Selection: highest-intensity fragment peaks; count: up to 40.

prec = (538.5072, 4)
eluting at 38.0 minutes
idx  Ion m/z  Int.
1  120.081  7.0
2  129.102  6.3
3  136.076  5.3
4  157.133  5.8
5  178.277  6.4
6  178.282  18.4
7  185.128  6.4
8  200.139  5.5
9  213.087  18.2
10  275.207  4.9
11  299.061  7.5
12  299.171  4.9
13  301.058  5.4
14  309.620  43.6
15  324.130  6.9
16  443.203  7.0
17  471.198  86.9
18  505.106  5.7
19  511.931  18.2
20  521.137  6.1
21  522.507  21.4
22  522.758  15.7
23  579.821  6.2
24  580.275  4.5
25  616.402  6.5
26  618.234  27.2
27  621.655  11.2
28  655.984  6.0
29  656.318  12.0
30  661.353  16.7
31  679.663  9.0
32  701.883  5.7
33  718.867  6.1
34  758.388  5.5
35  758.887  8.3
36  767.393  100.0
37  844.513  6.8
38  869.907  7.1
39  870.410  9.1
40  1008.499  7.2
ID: HEGFM[Oxidation]PDYNAEDLDIIKK - 0.99
Share of listed intensity explained: 75%; Backbone bonds with an ion: 9 of 17; Measured neutral mass: 2150.000 Da
Labelled peaks: 767.39 = y13^2+; 471.20 = b4; 309.62 = b5^2+; 618.23 = b5; 522.51 = precursor-CH4SO^4+; 213.09 = int. PD; 511.93 = y13^3+; 661.35 = y11^2+; 522.76 = precursor-CH4SO^4+ M+1; 758.89 = y13-H2O^2+ M+1; 120.08 = imm. F; 443.20 = a4; 324.13 = b3; 844.51 = y7; 616.40 = y5; 129.10 = y1-H2O; 579.82 = y10^2+; 718.87 = y12^2+; 758.39 = y13-H2O^2+; 136.08 = imm. Y; 275.21 = y2

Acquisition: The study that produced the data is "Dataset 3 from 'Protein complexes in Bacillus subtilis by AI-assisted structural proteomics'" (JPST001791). Organism(s): Bacillus subtilis subsp. subtilis str. 168. Cells crosslinked in suspension with DSSO, lysed; soluble proteome fractionated by protein SEC into pools; tryptic digestion; crosslinked peptides enriched by SCX and separated by peptide SEC; Orbitrap Fusion Lumos or Q Exactive HF LC-MS/MS. Digested with trypsin. Instrument: Orbitrap Fusion Lumos.